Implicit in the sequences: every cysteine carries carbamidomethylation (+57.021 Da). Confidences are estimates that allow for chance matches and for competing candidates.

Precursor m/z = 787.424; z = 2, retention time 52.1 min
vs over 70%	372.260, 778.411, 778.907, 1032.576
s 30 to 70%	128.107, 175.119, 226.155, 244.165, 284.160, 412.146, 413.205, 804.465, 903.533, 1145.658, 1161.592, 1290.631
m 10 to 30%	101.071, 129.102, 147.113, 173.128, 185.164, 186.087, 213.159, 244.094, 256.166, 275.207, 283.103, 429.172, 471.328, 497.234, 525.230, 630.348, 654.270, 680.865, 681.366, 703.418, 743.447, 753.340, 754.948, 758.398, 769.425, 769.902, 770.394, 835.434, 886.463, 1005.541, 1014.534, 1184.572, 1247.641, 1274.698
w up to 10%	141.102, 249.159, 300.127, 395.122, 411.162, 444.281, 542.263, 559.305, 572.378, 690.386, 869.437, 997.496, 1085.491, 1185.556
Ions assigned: 147.113 y1 +K, 275.207 y2 +K, 372.260 y3 +P, 471.328 y4 +V, 572.378 y5 +T, 703.418 y6 +M, 804.465 y7 +T, 903.533 y8 +V, 1032.576 y9 +E, 1145.658 y10 +I, 1274.698 y11 +E, 186.087 b2 +QG, 300.127 b3 +N, 429.172 b4 +E, 129.102 y1-H2O, 283.103 b3-NH3, 411.162 b4-H2O, 412.146 b4-NH3, 525.230 b5-NH3, 654.270 b6-NH3, 753.340 b7-NH3, 1085.491 b10-H2O, 1184.572 b11-H2O, 101.071 a1, 778.411 precursor-H2O++, 778.907 precursor-NH3++, 226.155 int. PK, 244.094 int. NE
Proposed peptides:
* QGNEIEVTMTVPKK 90%
Modifications: none | Molecular formula: C67H116N18O23S | Intensity explained: 55% | Measured neutral mass: 1572.833 Da

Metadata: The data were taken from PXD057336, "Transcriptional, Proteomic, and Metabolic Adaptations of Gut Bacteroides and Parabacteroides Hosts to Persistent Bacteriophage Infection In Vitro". Digestion enzyme: trypsin. Fragmentation: HCD; instrument: Orbitrap Exploris 480.